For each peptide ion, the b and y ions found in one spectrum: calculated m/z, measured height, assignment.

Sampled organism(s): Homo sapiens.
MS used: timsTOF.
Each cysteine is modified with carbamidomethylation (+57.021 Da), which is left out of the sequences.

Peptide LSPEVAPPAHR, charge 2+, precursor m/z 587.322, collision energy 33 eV
    298.176: 13 = b3
    312.178: 16 = y2
    427.219: 28 = b4
    480.268: 21 = y4
    577.320: 100 = y5
    597.324: 18 = b6
    648.358: 22 = y6
    747.426: 27 = y7
    876.469: 55 = y8
    973.521: 15 = y9
    1060.553: 12 = y10

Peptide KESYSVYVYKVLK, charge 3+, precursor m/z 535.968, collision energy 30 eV
    258.145: 100 = b2
    487.360: 38 = y4
    508.240: 38 = b4
    650.424: 37 = y5
    694.341: 56 = b6
    749.492: 50 = y6
    912.555: 83 = y7
    956.472: 67 = b8

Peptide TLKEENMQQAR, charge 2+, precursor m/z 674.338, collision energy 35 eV
    343.234: 31 = b3
    374.215: 36 = y3
    472.277: 57 = b4
    502.273: 31 = y4
    601.319: 37 = b5
    633.314: 53 = y5
    715.362: 5 = b6
    747.357: 28 = y6
    846.403: 51 = b7
    876.399: 53 = y7
    1005.442: 100 = y8
    1102.520: 23 = b9
    1133.537: 25 = y9
    1173.557: 36 = b10

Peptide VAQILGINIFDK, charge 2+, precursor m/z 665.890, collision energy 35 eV
    409.208: 34 = y3
    412.255: 36 = b4
    522.292: 22 = y4
    636.335: 32 = y5
    749.419: 24 = y6
    806.441: 100 = y7
    919.525: 29 = y8
    1032.609: 13 = y9

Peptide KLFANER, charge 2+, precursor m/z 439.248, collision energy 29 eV
    304.162: 32 = y2
    389.255: 25 = b3
    418.204: 18 = y3
    489.242: 43 = y4
    636.310: 100 = y5
    749.394: 50 = y6

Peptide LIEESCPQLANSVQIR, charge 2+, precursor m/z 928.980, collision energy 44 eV
    416.262: 100 = y3
    572.293: 13 = b5
    602.362: 49 = y5
    716.405: 15 = y6
    732.323: 65 = b6
    787.442: 39 = y7
    900.526: 53 = y8
    957.435: 15 = b8
    1028.585: 38 = y9
    1125.637: 40 = y10
    1141.556: 24 = b10
    1285.668: 44 = y11
    1372.700: 70 = y12
    1501.743: 33 = y13

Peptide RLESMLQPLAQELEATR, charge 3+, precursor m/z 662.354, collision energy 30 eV
    347.204: 48 = y3
    476.246: 43 = y4
    486.267: 84 = b4
    564.306: 48 = y10(2+)
    589.330: 42 = y5
    730.392: 53 = b6
    846.432: 53 = y7
    858.435: 49 = y15(2+)
    858.450: 38 = b7
    917.469: 100 = y8
    1030.553: 46 = y9
    1127.605: 40 = y10

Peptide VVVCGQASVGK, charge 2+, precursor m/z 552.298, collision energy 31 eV
    298.213: 31 = b3
    303.203: 30 = y3
    390.235: 25 = y4
    458.243: 27 = b4
    461.272: 27 = y5
    515.265: 19 = b5
    589.330: 37 = y6
    646.352: 37 = y7
    806.383: 100 = y8
    905.451: 63 = y9
    1004.519: 22 = y10

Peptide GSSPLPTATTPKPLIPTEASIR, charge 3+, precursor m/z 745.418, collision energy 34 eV
    329.146: 8 = b4
    387.211: 31 = y7(2+)
    442.230: 66 = b5
    539.282: 29 = b6
    575.315: 25 = y5
    618.335: 16 = b13(2+)
    640.330: 13 = b7
    676.362: 16 = y6
    762.443: 28 = y14(2+)
    773.415: 77 = y7
    797.962: 37 = y15(2+)
    812.415: 20 = b9
    830.469: 42 = b17(2+)
    848.486: 31 = y16(2+)
    897.012: 100 = y17(2+)
    913.463: 11 = b10
    953.554: 41 = y18(2+)
    1002.080: 44 = y19(2+)
    1045.596: 26 = y20(2+)
    1096.636: 23 = y10

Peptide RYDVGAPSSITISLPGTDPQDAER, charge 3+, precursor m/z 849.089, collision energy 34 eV
    494.720: 86 = y9(2+)
    543.247: 69 = y10(2+)
    574.291: 90 = b11(2+)
    599.789: 88 = y11(2+)
    630.833: 80 = b12(2+)
    662.326: 37 = b6
    674.349: 48 = b13(2+)
    715.337: 32 = y6
    830.364: 91 = y7
    846.410: 45 = b8
    850.429: 100 = y16(2+)
    931.412: 23 = y8
    988.433: 34 = y9
    1046.526: 21 = b10
    1085.486: 88 = y10
    1113.548: 95 = y22(2+)
    1198.570: 44 = y11
    1285.602: 21 = y12
    1347.690: 37 = b13